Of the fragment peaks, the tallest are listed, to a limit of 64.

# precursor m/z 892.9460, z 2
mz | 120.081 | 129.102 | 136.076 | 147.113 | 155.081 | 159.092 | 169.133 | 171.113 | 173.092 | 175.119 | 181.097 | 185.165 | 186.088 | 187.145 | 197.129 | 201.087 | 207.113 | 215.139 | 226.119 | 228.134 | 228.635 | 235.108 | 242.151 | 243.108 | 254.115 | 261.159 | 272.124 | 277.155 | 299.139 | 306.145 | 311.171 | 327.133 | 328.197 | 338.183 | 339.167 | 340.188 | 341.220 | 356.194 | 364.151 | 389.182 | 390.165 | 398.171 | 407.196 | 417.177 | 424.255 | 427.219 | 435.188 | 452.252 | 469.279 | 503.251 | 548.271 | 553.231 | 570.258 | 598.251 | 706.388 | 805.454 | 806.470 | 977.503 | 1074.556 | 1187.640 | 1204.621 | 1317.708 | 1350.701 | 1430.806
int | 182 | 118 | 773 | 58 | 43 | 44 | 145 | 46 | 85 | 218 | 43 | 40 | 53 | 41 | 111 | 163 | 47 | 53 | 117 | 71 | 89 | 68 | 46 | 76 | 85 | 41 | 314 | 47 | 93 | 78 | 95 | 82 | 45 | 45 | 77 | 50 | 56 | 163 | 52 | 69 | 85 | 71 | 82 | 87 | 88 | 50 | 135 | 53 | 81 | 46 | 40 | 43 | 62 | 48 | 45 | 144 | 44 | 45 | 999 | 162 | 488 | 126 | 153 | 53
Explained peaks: y(1) = 175.119; y(6) = 706.388; y(7) = 805.454; y(9) = 977.503; y(10) = 1074.556; y(11) = 1187.640; y(12) = 1350.701; b(2) = 201.087; b(3) = 272.124; b(4) = 435.188; b(5) = 598.251; b(3)-H2O = 254.115; b(4)-H2O = 417.177; a(2) = 173.092; a(5) = 570.258; internal PG = 155.081; internal AY-CO = 207.113; internal AY = 235.108; internal YL = 277.155; internal YY-CO = 299.139; internal AAY = 306.145; internal YY = 327.133; internal AYY = 398.171; imm F = 120.081; imm Y = 136.076
Putative peptide: EAAYYLPGDVFAALER
Chance of being right: 99%
Mods: none
Molecular formula: C83H121N19O25
Calculated monoisotopic mass: 1783.8781 Da
Error: -0.4 ppm
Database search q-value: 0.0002
Neutral mass: 1783.877 Da

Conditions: Cleavage enzyme: trypsin. The instrument in this experiment was Q Exactive HF; ions were fragmented by HCD.